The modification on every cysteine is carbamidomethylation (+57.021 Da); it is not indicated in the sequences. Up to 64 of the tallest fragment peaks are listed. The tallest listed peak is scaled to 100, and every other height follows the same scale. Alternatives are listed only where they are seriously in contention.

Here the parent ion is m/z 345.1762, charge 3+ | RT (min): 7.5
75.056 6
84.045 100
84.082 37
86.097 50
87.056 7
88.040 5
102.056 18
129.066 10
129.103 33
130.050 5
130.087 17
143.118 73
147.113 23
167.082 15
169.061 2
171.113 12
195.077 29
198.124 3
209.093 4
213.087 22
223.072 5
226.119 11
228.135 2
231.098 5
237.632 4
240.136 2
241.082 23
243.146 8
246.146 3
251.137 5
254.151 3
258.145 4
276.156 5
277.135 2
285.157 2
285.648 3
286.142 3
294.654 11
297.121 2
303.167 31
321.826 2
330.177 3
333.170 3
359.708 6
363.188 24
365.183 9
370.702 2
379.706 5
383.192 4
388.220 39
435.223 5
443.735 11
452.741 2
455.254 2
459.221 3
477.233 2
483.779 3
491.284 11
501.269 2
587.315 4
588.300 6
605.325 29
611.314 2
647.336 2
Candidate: EEGINKSEK (prob. 0.99)
Error: -1.9 ppm
Matched intensity: 78%
Assignments:
- 84.05: immonium E-H2O
- 84.08: immonium K-NH3
- 86.10: immonium L/I
- 87.06: immonium N
- 102.06: a1
- 129.10: y1-H2O
- 130.09: y1-NH3
- 143.12: internal-GI-CO
- 147.11: y1
- 171.11: internal-GI
- 228.14: internal-IN
- 231.10: a2
- 237.63: y4-NH3^2
- 241.08: b2-H2O
- 243.15: internal-NK
- 246.15: y4^2
- 258.15: y2-H2O
- 276.16: y2
- 285.16: internal-GIN
- 294.65: y5-NH3^2
- 303.17: y5^2
- 330.18: internal-NKS
- 359.71: y6^2
- 363.19: y3
- 379.71: y7-NH3^2
- 388.22: y7^2
- 443.74: y8-H2O^2
- 452.74: y8^2
- 459.22: internal-NKSE
- 491.28: y4
- 587.32: y5-H2O
- 588.30: y5-NH3
- 605.33: y5

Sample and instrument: The sample under study is from Homo sapiens. The sample: treatment: SP1 motif DNA; method: label-free; reduction/alkylation: DTT and iodoacetamide. For digestion, trypsin was used. Fragmentation method: HCD.